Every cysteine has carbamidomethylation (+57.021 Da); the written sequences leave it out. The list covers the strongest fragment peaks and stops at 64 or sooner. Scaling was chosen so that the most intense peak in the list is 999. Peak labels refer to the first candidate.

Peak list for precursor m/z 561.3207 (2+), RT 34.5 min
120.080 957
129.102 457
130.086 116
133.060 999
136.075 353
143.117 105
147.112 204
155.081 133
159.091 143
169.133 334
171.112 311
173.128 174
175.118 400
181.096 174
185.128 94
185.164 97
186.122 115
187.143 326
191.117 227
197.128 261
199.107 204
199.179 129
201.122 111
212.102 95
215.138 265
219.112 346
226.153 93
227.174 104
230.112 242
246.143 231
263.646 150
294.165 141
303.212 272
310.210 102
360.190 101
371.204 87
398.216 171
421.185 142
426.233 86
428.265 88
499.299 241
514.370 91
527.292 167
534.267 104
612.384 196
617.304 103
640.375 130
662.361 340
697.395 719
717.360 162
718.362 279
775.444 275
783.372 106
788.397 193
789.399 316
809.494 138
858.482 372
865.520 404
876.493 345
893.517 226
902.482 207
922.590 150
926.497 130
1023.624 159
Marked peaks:
133.06,y1 +N
246.14,y2 +I
428.27,b3 +KLW
499.30,b4 +A
662.36,b5 +Y
775.44,b6 +L
876.49,b7 +T
858.48,b7-H2O
371.20,internal LWA
421.19,internal WAY
534.27,internal LWAY
136.08,immonium Y
159.09,immonium W
Top hit: KLWAYLTIN (99%)
Error: -1.1 ppm
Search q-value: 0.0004
Source protein: Inter-alpha-trypsin inhibitor heavy chain H2 (ITIH2, P19823)
Residues: 582-590
Organism: Homo sapiens
Measured neutral mass: 1120.627 Da
Peptide ends: one end was not made by the enzyme
Stretches of unproven order: K1-W3

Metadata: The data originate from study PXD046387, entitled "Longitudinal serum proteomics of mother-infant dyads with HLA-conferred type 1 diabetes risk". The sample analysed here came from Homo sapiens. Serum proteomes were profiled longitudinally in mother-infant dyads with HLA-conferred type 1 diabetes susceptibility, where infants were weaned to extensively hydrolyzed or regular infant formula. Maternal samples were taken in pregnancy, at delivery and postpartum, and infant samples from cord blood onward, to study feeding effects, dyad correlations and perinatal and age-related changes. The sample: material: serum; clinical group: HLA-conferred type 1 diabetes risk; time: time of delivery. The protease used was trypsin. MS instrument: Q Exactive HF | fragmentation: HCD.